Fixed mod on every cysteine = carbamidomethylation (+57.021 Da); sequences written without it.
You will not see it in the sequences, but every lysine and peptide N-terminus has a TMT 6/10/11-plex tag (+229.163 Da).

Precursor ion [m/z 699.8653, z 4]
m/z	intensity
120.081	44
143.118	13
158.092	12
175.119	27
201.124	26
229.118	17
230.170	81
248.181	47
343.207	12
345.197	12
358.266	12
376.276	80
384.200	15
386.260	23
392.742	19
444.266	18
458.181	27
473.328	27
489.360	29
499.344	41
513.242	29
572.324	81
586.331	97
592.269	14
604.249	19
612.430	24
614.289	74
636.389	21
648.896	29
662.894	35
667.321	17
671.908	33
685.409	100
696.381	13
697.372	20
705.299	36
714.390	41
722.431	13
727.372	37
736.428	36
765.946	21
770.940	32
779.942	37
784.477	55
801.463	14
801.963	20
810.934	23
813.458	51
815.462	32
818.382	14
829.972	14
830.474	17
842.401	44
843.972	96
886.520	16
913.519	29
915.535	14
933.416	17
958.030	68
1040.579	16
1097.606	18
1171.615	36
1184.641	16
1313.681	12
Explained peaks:
immonium F 120.081
y1-NH3 158.092
y1 175.119
cleaved tag 230.170
a2 358.266
b2 386.260
b3 499.344
y5-CH4SO 604.249
b4 612.430
b11^2 662.894
y6-CH4SO 705.299
b12^2 736.428
b13-H2O^2 770.940
b13^2 779.942
b14^2 815.462
y7-CH4SO 818.382
b15^2 843.972
b7 915.535
y8-CH4SO 933.416
b17^2 958.030
Shortlist:
- GVILTSDRPGVFSAGLDLTEM[Oxidation]CGR [0.90]
Mods: oxidation on M21 | Monoisotopic mass: 2795.4149 Da | Source protein: Enoyl-CoA delta isomerase 1, mitochondrial (ECI1, P42126) | Position in protein: 93-116 | Residues whose order the peaks leave open: G1-V2, T5-D7, R8-V11, L16-D17, L18-G23

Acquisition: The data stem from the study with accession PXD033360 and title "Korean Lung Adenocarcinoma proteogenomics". The origin of the sample is Homo sapiens. The sample: material: lung tissue; clinical group: never-smoker lung adenocarcinoma without EGFR or ALK alteration; extract: tryptic peptides, high-pH reversed-phase fraction, global proteome; fraction: 11. The proteins were cleaved with trypsin. Instrument used: Q Exactive. Fragmentation used: HCD.